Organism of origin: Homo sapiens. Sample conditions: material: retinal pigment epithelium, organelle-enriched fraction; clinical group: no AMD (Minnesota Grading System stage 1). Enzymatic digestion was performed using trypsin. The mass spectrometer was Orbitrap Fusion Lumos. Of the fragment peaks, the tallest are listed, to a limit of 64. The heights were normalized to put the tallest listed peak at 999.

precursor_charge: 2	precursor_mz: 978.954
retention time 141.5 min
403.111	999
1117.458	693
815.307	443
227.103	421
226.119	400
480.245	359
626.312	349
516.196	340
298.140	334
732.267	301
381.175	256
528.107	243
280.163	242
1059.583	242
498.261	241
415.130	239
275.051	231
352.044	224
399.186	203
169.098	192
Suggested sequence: C[+39.9949]MQLDTTGNLVPAETVQP (0.40)
What each peak is: 169.098 is internal PA; 226.119 is y2-H2O; 227.103 is y2-NH3; 275.051 is b2; 298.140 is internal PAE; 399.186 is internal PAET; 403.111 is b3; 516.196 is b4; 626.312 is y6-H2O; 732.267 is b6; 815.307 is b7-H2O; 1117.458 is b10